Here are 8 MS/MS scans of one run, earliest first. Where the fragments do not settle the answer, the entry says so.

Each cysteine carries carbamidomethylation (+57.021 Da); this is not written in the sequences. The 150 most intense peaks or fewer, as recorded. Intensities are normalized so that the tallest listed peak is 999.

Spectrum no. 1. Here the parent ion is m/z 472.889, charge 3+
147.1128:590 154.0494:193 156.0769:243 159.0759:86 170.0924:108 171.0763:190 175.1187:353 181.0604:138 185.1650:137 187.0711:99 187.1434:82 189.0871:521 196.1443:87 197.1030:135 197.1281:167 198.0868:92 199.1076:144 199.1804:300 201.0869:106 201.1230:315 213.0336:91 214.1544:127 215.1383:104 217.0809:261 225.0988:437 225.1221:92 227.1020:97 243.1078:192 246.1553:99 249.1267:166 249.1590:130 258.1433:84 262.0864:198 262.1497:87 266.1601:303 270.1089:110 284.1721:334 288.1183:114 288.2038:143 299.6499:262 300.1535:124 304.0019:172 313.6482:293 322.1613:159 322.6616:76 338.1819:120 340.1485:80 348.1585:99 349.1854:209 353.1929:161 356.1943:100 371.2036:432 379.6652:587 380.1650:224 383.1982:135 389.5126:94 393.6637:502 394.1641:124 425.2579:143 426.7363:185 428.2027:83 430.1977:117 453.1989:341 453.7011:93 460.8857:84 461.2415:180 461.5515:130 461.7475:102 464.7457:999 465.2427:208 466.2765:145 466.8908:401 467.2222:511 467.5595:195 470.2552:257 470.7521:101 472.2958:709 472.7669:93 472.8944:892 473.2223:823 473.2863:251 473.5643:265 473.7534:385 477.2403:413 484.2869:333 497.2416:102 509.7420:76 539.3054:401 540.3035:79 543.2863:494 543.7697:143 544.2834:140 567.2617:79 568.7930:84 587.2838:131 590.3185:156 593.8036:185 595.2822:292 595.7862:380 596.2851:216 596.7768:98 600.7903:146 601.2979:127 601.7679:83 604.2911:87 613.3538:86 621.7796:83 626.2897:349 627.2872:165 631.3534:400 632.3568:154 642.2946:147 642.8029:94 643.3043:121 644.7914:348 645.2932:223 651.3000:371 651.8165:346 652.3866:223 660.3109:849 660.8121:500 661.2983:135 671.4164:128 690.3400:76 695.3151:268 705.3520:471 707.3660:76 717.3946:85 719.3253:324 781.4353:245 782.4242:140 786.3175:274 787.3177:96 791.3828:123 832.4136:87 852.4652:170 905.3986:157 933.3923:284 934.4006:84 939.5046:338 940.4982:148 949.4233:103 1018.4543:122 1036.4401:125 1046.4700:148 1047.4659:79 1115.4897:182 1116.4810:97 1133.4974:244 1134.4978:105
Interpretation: SENM[Oxidation]SAEINHLR (confident, 99%)
Fragment assignments:
175.1187  y1
288.2038  y2
425.2579  y3
539.3054  y4
652.3866  y5
781.4353  y6
852.4652  y7
426.7363  y7²⁺
939.5046  y8
470.2552  y8²⁺
543.7697  y9²⁺
600.7903  y10²⁺
217.0809  b2
621.7796  b11²⁺
461.2415  y8-H2O²⁺
568.7930  y10-CH4SO²⁺
189.0871  a2
466.8908  parent-H2O³⁺
461.7475  y8-H2O²⁺ isotope
467.2222  parent-H2O³⁺ isotope
467.5595  parent-H2O³⁺ 2nd isotope
540.3035  y4 isotope

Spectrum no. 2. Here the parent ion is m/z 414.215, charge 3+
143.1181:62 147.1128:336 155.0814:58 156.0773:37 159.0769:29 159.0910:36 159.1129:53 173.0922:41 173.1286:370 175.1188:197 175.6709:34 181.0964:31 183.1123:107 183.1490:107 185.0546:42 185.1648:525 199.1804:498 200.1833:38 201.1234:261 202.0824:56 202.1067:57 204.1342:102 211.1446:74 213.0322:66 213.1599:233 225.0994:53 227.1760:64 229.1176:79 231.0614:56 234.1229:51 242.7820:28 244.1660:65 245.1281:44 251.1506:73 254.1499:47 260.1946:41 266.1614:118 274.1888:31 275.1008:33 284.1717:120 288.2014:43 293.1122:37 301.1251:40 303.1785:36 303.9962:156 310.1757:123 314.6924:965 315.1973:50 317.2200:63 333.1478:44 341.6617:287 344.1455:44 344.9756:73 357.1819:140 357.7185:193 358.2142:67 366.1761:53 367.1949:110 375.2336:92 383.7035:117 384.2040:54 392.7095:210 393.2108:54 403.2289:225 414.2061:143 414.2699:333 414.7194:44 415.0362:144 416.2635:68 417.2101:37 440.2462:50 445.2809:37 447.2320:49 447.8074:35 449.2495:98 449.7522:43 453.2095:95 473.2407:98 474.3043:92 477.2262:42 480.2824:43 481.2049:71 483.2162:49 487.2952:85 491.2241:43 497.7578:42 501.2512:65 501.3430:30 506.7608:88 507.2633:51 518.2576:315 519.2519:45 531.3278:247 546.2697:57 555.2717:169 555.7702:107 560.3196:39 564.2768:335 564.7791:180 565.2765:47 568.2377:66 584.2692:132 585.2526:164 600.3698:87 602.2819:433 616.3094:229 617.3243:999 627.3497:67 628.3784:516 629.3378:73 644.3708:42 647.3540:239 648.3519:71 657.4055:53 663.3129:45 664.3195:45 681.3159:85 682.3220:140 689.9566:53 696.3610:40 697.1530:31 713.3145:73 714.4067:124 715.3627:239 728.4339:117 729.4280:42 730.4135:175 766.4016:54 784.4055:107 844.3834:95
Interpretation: LDDLHSLYHK (confident, 99%)
Fragment assignments:
147.1128  y1
284.1717  y2
447.2320  y3
560.3196  y4
647.3540  y5
784.4055  y6
392.7095  y6²⁺
449.2495  y7²⁺
506.7608  y8²⁺
564.2768  y9²⁺
229.1176  b2
344.1455  b3
681.3159  b6
266.1614  y2-H2O
629.3378  y5-H2O
766.4016  y6-H2O
383.7035  y6-H2O²⁺
440.2462  y7-H2O²⁺
497.7578  y8-H2O²⁺
555.2717  y9-H2O²⁺
663.3129  b6-H2O
201.1234  a2
384.2040  y6-H2O²⁺ isotope
393.2108  y6²⁺ isotope
449.7522  y7²⁺ isotope
507.2633  y8²⁺ isotope
555.7702  y9-H2O²⁺ isotope
564.7791  y9²⁺ isotope
565.2765  y9²⁺ 2nd isotope
648.3519  y5 isotope
Likely interfering peptide: SNFIGYK/2 at m/z 414.72, with b2 202.0824, y2 310.1757, y3 367.1949, y4 480.2824, b5 519.2519, y5 627.3497, b6 682.3220

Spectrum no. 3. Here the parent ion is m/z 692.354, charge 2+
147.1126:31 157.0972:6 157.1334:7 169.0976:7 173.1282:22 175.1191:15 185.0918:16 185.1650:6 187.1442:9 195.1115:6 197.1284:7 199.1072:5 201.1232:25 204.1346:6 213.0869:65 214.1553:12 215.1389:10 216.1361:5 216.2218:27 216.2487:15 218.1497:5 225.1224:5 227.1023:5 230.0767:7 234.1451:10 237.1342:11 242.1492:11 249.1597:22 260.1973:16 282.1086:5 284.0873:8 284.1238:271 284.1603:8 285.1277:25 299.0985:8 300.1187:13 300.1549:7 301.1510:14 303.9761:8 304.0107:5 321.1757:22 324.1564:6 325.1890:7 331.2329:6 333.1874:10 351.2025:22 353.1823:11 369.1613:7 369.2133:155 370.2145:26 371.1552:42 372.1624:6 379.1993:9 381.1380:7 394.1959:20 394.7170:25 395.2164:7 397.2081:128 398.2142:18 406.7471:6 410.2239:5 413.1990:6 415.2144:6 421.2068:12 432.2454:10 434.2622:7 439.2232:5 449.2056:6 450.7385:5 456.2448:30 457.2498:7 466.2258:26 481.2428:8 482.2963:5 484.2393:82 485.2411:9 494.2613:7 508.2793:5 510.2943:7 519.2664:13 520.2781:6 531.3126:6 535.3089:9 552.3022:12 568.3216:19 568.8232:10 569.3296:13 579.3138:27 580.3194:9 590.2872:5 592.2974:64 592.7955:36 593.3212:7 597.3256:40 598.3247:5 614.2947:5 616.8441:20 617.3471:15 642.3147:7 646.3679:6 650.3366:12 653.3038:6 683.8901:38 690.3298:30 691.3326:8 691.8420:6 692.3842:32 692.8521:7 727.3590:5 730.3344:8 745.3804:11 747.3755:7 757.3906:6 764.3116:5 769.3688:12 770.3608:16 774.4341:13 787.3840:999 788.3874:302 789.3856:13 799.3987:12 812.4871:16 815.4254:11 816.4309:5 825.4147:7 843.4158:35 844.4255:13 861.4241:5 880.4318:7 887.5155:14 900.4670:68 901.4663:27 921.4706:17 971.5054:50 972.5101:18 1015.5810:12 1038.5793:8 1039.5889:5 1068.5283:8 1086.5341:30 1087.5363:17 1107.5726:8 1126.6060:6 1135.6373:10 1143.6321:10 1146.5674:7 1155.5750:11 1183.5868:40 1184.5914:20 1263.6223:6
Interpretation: LSPDAIPGNWASR (confident, 99%)
Fragment assignments:
175.1191  y1
333.1874  y3
519.2664  y4
690.3298  y6
787.3840  y7
394.1959  y7²⁺
900.4670  y8
450.7385  y8²⁺
971.5054  y9
1086.5341  y10
1183.5868  y11
592.2974  y11²⁺
201.1232  b2
413.1990  b4
484.2393  b5
597.3256  b6
769.3688  y7-H2O
770.3608  y7-NH3
1068.5283  y10-H2O
466.2258  b5-H2O
579.3138  b6-H2O
173.1282  a2
456.2448  a5
569.3296  a6
157.0972  internal SP-CO
185.0918  internal SP
213.0869  internal PD
282.1086  internal SPD-H2O
284.1238  internal PDA
300.1187  internal SPD
300.1549  internal DAI
371.1552  internal SPDA
397.2081  internal PDAI
494.2613  internal PDAIP
285.1277  internal PDA isotope
372.1624  internal SPDA isotope
398.2142  internal PDAI isotope
457.2498  a5 isotope
485.2411  b5 isotope
580.3194  b6-H2O isotope
592.7955  y11²⁺ isotope
598.3247  b6 isotope
691.3326  y6 isotope
788.3874  y7 isotope
789.3856  y7 2nd isotope
901.4663  y8 isotope
972.5101  y9 isotope
1087.5363  y10 isotope
1184.5914  y11 isotope

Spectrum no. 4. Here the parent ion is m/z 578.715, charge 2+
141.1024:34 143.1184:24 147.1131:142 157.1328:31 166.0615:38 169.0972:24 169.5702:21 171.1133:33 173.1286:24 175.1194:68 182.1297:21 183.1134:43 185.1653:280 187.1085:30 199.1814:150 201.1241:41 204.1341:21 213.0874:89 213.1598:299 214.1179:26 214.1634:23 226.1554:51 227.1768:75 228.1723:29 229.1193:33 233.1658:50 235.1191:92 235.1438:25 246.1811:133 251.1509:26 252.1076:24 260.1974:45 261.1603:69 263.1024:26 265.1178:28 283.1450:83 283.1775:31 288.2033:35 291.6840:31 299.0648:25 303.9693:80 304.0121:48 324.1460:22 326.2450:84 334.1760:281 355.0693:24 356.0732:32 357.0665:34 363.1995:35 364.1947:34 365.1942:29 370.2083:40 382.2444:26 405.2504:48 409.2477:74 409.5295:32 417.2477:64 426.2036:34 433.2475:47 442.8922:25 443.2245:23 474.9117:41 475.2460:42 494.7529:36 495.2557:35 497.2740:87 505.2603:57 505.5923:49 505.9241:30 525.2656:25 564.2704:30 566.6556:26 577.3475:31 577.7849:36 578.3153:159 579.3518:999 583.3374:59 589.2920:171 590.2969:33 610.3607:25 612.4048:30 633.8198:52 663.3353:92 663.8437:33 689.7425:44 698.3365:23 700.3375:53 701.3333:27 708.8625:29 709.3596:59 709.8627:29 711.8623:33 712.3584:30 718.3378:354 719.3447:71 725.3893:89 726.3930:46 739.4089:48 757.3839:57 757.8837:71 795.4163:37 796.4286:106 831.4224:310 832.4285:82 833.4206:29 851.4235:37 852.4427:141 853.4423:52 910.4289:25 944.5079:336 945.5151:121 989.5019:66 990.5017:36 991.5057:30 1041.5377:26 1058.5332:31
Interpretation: no confident match

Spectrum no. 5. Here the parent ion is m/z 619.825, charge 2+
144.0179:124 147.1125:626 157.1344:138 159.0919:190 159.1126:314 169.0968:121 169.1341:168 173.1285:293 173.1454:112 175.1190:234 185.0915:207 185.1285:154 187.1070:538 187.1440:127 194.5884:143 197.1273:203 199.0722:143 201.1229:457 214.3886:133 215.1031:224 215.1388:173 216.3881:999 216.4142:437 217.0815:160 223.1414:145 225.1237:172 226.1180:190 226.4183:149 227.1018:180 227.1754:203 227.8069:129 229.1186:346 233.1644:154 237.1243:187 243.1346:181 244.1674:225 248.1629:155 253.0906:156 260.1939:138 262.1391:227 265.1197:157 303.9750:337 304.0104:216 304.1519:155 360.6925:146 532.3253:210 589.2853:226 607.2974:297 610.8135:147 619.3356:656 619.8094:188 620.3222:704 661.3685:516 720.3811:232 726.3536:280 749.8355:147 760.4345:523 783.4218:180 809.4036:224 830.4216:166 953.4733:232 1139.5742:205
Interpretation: VDTYVEFPLR (probable, 90%)
Fragment assignments:
175.1190  y1
532.3253  y4
661.3685  y5
760.4345  y6
1139.5742  y9
215.1031  b2
187.1070  a2

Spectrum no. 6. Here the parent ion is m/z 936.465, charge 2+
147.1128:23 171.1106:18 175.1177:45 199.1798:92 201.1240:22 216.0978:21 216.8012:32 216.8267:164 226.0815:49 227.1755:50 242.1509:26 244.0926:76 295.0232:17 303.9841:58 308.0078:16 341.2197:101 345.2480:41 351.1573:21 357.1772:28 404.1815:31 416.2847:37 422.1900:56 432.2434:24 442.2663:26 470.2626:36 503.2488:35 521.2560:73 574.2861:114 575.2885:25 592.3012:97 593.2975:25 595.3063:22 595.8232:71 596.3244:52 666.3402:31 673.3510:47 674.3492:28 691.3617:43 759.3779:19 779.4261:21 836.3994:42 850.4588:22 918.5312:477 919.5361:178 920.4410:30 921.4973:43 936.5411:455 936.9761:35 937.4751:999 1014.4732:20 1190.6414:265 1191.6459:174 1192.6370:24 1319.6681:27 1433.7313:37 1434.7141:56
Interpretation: none found

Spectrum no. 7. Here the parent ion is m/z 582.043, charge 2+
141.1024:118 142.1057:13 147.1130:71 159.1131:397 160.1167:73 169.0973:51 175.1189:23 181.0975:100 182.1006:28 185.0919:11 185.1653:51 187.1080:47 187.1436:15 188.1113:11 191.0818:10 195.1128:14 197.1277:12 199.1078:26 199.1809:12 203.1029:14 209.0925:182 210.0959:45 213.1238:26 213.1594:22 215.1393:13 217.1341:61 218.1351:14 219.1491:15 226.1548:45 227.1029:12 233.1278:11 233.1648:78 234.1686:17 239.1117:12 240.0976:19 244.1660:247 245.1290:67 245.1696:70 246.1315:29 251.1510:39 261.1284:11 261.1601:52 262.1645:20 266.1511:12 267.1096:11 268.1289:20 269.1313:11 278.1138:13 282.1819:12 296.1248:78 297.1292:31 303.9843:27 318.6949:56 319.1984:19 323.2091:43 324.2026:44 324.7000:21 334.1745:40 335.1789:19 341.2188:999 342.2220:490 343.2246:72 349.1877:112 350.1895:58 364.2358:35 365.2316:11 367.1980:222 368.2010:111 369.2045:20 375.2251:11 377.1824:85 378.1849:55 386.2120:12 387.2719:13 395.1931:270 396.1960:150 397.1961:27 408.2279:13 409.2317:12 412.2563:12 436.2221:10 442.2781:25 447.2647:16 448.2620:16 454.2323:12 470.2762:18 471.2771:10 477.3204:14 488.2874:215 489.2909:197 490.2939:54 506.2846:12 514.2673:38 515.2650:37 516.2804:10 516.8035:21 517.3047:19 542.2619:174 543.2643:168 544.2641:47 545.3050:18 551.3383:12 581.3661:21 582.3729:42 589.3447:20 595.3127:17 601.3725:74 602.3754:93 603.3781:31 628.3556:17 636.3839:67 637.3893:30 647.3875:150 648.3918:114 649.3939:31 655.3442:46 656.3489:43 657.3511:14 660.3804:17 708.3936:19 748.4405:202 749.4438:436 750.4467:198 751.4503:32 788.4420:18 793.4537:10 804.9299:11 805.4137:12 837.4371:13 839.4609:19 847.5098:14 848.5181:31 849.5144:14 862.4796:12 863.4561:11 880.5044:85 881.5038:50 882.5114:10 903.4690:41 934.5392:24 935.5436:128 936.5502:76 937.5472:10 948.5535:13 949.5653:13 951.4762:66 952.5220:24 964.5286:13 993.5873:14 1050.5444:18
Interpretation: not identified

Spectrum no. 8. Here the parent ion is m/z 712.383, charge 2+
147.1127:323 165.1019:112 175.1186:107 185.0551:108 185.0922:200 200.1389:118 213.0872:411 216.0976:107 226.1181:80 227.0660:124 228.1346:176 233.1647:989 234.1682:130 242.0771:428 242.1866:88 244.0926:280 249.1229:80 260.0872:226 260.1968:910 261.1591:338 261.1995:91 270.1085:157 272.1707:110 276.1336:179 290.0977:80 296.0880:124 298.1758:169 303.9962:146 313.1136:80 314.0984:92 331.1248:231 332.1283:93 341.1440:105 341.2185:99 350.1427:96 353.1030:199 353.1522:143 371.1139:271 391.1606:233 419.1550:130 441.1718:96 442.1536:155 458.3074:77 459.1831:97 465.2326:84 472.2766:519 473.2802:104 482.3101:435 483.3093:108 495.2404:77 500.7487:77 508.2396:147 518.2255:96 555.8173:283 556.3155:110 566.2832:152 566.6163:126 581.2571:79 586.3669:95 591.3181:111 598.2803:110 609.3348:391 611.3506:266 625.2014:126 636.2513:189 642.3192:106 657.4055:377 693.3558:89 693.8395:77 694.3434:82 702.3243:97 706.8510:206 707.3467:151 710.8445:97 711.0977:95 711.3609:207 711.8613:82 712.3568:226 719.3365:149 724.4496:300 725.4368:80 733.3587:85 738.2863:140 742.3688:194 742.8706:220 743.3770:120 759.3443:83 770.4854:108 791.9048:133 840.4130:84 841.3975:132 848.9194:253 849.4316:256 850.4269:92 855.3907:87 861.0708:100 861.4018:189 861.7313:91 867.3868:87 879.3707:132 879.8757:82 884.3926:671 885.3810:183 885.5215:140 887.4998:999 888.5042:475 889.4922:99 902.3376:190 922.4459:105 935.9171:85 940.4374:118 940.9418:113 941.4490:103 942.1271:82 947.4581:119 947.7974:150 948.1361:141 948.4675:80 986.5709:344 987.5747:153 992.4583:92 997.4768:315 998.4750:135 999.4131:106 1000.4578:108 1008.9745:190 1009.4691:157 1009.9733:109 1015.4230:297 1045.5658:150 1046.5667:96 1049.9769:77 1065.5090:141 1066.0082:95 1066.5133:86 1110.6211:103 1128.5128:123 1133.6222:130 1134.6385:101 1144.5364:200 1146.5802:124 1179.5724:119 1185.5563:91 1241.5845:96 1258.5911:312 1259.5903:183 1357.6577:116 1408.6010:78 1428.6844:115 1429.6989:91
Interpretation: EPSPQDIAQAVLR (probable, 90%)
Fragment assignments:
175.1186  y1
458.3074  y4
586.3669  y5
657.4055  y6
770.4854  y7
885.5215  y8
1110.6211  y10
555.8173  y10²⁺
556.3155  y10²⁺ isotope
Likely interfering peptide: SPLIIFSDCDMK/2 at m/z 713.34, with y1 147.1127, b2 185.0922, b3 298.1758, y7 902.3376, y8 1015.4230, y9 1128.5128, y10 1241.5845

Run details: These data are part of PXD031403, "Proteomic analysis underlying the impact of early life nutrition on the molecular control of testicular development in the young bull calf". The sample is from Bos taurus. Holstein bull calves were fed a high or moderate plane of nutrition for the first 12 weeks of life. Testes parenchyma proteomes were compared to see how early life nutrition affects testicular development. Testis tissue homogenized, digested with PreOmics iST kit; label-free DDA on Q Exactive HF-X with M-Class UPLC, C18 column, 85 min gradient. Sample conditions: material: testes parenchyma. Proteins were cut into peptides with trypsin. The technique used to fragment the peptides was HCD.